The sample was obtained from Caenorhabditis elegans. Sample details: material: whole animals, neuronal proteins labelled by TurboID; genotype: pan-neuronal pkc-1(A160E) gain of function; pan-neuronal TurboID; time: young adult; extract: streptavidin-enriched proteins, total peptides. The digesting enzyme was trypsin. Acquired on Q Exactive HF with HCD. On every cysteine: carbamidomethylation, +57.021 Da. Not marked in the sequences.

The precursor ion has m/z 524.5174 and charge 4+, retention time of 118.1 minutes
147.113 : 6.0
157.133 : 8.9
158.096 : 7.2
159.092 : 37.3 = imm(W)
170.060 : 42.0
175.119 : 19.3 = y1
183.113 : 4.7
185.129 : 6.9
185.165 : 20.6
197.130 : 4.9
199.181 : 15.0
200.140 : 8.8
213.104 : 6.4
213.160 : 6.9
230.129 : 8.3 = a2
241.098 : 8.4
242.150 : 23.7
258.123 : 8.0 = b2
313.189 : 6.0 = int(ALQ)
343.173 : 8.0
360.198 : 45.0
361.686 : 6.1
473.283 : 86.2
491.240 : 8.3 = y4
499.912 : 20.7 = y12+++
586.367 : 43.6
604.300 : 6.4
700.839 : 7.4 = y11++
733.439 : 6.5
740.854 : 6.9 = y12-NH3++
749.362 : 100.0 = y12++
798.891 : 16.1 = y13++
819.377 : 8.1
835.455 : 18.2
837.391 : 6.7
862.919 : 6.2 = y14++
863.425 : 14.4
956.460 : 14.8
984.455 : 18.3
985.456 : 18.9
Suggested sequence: WALQVPGFRPEWHCGVR
Confidence in the match: 0.90
PTMs: only the fixed ones
Calculated mass: 2094.0370 Da
Mass error: +1.7 ppm
Cleavages seen: 7 of 16
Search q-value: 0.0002
Protein: Probable glycylpeptide N-tetradecanoyltransferase (nmt-1, P46548)
Residues: 152-168
Looks chimeric with: ADRPYFSFLIANR, 3+, precursor 523.94. Ions: b3 343.173, y3 360.198, y4 473.283, y5 586.367, y6 733.439, b7 837.391, b8 984.455